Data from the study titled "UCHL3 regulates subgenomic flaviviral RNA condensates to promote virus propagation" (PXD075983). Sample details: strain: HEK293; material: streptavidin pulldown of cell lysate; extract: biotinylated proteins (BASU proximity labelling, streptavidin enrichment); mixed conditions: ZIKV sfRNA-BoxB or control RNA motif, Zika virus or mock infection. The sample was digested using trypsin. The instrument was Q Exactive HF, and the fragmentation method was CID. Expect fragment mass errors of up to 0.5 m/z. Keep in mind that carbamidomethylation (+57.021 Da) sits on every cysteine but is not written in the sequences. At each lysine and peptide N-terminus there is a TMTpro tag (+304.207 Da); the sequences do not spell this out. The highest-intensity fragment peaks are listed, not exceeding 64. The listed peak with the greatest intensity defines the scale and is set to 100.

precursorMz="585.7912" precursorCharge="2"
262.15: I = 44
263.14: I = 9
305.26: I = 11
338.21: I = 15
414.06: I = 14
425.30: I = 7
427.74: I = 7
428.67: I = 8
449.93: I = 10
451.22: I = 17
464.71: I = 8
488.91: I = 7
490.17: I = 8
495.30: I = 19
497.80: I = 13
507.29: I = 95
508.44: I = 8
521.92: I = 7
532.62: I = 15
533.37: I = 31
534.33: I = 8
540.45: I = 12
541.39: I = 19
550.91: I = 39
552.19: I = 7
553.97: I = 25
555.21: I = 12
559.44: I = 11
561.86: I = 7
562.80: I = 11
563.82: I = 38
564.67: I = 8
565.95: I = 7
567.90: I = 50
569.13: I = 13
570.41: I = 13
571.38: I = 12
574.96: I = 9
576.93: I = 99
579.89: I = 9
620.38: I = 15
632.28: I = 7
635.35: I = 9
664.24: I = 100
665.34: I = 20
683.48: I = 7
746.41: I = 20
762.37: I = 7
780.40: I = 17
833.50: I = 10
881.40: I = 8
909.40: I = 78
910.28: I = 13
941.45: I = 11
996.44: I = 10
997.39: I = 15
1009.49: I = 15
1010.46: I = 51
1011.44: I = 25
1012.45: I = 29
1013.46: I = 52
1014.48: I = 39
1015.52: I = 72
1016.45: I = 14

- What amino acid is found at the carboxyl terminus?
  Arginine [R].

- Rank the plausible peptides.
  SDLCESR (95%)

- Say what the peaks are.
    262.15 y(2)
  507.29 b(2)
  508.44 b(2) isotope
  576.93 prec-H2O^2
  620.38 b(3)
  664.24 y(5)
  665.34 y(5) isotope
  780.40 b(4)
  881.40 a(5)
  909.40 b(5)
  910.28 b(5) isotope
  996.44 b(6)

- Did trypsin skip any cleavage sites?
  There are none.

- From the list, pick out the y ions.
  y2 and y5.

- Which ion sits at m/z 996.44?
  You are looking at b(6) at m/z 996.44, which corresponds to the first 6 residues (SDLCES), charge 1+.